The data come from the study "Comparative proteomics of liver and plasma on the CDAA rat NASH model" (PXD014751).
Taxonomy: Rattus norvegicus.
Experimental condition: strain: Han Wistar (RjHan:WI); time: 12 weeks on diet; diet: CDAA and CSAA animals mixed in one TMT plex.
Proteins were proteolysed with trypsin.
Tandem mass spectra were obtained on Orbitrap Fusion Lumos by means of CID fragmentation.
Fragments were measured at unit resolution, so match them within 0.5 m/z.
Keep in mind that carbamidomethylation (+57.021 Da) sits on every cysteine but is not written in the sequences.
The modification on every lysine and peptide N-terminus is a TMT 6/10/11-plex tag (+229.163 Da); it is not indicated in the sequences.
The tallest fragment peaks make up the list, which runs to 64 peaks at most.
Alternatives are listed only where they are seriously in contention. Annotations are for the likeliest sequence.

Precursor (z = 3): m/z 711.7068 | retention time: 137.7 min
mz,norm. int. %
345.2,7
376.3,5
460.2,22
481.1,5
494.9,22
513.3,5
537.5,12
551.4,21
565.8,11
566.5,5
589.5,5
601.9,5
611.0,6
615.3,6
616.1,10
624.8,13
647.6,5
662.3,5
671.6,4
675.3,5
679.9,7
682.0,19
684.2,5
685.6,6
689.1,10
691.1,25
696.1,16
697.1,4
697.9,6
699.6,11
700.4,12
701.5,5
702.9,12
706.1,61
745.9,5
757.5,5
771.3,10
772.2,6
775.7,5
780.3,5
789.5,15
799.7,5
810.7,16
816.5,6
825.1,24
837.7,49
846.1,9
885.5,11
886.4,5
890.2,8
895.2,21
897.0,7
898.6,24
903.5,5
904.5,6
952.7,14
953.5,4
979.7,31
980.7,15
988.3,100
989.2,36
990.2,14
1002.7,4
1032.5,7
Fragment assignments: y5 = 684.2; y6 +S = 771.3; y7 +N = 885.5; y8 +F = 1032.5; y12++ = 837.7; y13++ +D = 895.2; b1 +D = 345.2; b2 +D = 460.2; b5 +KGN = 988.3; b5++ = 494.9; b6++ +L = 551.4; b7++ +F = 624.8; b8++ +N = 682.0; b11++ +SQA = 825.1; b12++ +F = 898.6; b13++ +Y = 979.7; b7-H2O++ = 616.1; b10++ or a3 = 789.5; precursor-H2O+++ = 706.1; y6 isotope = 772.2; y7 isotope = 886.4; b5 isotope = 989.2
Peptide candidates: {"DDKGNLFNSQAFYR": "99%"}
Formula: C90[13C]8H147N23[15N]2O28 | Monoisotopic mass: 2132.1056 Da | Precursor mass error: -3.3 ppm | Matched intensity: 61% | Bonds covered: 10 of 13 | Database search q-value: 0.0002 | Protein match: Bile acid-CoA:amino acid N-acyltransferase (Baat, Q63276) | Position in protein: 38-51 | Organism: Rattus norvegicus | Stretches of unproven order: K3-N5, Q10-A11